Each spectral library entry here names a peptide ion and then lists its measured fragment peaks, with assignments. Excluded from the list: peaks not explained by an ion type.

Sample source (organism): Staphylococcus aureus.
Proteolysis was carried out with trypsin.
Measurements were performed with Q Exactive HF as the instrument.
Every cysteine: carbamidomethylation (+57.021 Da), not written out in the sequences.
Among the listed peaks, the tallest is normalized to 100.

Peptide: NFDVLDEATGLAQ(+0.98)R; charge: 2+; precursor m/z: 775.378
120.081 , 66.6 immonium F | 143.118 , 6.4 GL-28 internal | 158.093 , 6.3 y1-17 | 171.113 , 6.8 GL internal | 175.119 , 38.0 y1 | 187.108 , 11.2 DV-28 internal | 201.087 , 4.8 EA internal | 201.124 , 10.7 LD-28 internal | 215.103 , 8.3 DV internal | 229.118 , 8.6 LD internal
234.124 , 75.5 a2 | 245.092 , 45.2 b2-17 | 262.119 , 100.0 b2 | 263.103 , 12.3 FD internal | 304.162 , 6.5 y2 | 328.186 , 8.7 DVL internal | 358.171 , 5.3 y3-17 | 359.135 , 11.1 b3-18 | 360.119 , 19.1 b3-17 | 375.199 , 12.8 y3
377.146 , 77.2 b3 | 448.218 , 5.4 a4 | 476.215 , 10.1 b4 | 545.303 , 17.0 y5 | 646.352 , 21.8 y6 | 717.389 , 42.4 y7 | 828.421 , 10.9 y8-18 | 846.432 , 55.7 y8 | 944.438 , 4.8 y9-17 | 961.460 , 70.6 y9
1056.530 , 4.8 y10-18 | 1074.544 , 73.3 y10 | 1173.614 , 21.5 y11 | 1288.642 , 28.2 y12
ID confidence: 0.99

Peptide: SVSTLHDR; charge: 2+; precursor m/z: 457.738
72.082 , 15.7 immonium V | 86.097 , 6.3 immonium L/I | 110.072 , 14.0 immonium H | 112.087 , 2.1 immonium R-17 | 158.092 , 1.8 y1-17 | 159.113 , 100.0 a2 | 161.092 , 2.3 ST-28 internal | 171.077 , 2.1 ST-18 internal | 175.119 , 23.7 y1 | 187.108 , 17.3 b2
189.087 , 2.3 ST internal | 251.151 , 1.9 LH internal | 253.093 , 3.1 HD internal | 256.130 , 2.2 b3-18 | 270.648 , 2.7 y4^2 | 274.141 , 1.3 b3 | 290.146 , 5.1 y2 | 321.173 , 2.4 y5^2 | 357.176 , 1.4 b4-18 | 364.688 , 3.9 y6^2
410.179 , 4.1 y3-17 | 427.205 , 13.3 y3 | 439.232 , 1.3 STLH internal | 540.290 , 9.4 y4 | 641.337 , 5.6 y5 | 710.358 , 1.8 y6-18 | 711.343 , 2.1 y6-17 | 728.370 , 20.9 y6
ID confidence: 0.99

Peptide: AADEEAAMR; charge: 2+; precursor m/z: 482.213
84.045 , 8.1 immonium E-18 | 88.040 , 6.6 immonium D | 102.056 , 9.5 immonium E | 104.053 , 24.3 immonium M | 112.087 , 8.6 immonium R-17 | 115.087 , 100.0 a2 | 143.082 , 57.5 b2 | 158.093 , 18.5 y1-17 | 175.119 , 65.5 y1 | 240.098 , 11.4 b3-18
258.109 , 20.5 b3 | 289.133 , 12.3 y2-17 | 306.160 , 12.9 y2 | 360.171 , 6.7 y3-17 | 374.119 , 8.9 DEE internal | 377.197 , 21.2 y3 | 445.156 , 5.2 ADEE internal | 448.234 , 52.4 y4 | 559.266 , 7.3 y5-18 | 577.277 , 42.3 y5
688.311 , 7.7 y6-18 | 706.319 , 25.4 y6 | 821.347 , 29.5 y7
ID confidence: 0.99

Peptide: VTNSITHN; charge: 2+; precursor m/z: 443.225
72.082 , 100.0 immonium V | 74.061 , 15.3 immonium T | 86.097 , 24.8 immonium L/I | 87.056 , 8.5 immonium N | 110.072 , 27.8 immonium H | 133.061 , 4.6 y1 | 173.129 , 44.9 a2 | 174.088 , 2.1 NS-28 internal | 183.113 , 6.6 b2-18 | 198.088 , 2.5 TN-18 internal
201.124 , 16.1 b2 | 202.082 , 4.8 NS internal | 211.119 , 4.4 TH-28 internal | 216.098 , 6.7 TN internal | 221.104 , 2.1 TH-18 internal | 239.114 , 27.2 TH internal | 252.110 , 5.7 y2-18 | 253.094 , 6.3 y2-17 | 270.120 , 40.2 y2 | 285.120 , 3.8 TNS-18 internal
297.156 , 3.5 b3-18 | 303.130 , 2.6 TNS internal | 315.166 , 2.6 b3 | 353.158 , 2.7 y3-18 | 354.140 , 2.4 y3-17 | 371.168 , 26.2 y3 | 416.215 , 1.9 TNSI internal | 439.232 , 2.0 SITH internal | 484.253 , 4.8 y4 | 553.274 , 2.9 y5-18
571.284 , 8.1 y5 | 668.300 , 3.1 y6-17 | 685.327 , 5.1 y6
ID confidence: 0.99